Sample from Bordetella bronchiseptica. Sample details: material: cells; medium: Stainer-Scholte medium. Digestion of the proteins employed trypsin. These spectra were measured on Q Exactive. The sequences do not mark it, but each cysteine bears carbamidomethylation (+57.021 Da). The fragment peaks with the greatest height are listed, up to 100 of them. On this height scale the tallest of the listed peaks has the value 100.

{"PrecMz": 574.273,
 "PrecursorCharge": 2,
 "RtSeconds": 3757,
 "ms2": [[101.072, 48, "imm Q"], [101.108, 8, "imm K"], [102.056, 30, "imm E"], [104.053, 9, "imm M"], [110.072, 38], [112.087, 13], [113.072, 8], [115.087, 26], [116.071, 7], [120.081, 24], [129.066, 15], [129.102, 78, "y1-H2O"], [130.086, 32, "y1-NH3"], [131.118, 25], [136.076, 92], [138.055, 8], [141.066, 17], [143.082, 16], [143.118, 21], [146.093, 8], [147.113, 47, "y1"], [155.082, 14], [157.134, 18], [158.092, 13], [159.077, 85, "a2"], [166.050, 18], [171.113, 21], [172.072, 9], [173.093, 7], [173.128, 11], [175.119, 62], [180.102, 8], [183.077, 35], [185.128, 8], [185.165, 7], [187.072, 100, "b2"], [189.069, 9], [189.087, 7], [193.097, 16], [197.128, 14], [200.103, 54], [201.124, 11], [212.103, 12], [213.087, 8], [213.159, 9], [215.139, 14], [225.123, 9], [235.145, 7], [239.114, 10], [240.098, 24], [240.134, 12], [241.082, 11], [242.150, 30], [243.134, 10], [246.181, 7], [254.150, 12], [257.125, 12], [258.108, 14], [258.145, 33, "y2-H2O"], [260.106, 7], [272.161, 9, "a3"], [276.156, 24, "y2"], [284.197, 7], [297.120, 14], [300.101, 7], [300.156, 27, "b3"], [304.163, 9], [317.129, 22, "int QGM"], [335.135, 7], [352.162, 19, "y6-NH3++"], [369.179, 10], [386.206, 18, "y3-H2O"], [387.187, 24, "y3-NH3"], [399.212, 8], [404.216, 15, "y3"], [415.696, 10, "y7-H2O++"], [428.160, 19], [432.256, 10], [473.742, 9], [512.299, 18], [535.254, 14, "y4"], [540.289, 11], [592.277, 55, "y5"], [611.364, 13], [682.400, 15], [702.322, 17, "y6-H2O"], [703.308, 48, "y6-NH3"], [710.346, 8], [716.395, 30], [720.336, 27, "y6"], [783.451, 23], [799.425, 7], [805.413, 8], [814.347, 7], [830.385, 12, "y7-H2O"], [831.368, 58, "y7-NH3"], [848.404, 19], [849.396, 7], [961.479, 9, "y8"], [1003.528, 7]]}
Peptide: DALQQGMQEK
Assignment confidence: 99%
Competing matches: none found
Mods: none; Elemental formula: C46H78N14O18S; Bonds covered: 8 of 9; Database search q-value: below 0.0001; Species: Bordetella bronchiseptica; Neutral mass: 1146.531 Da; Residues whose order the peaks leave open: D1-A2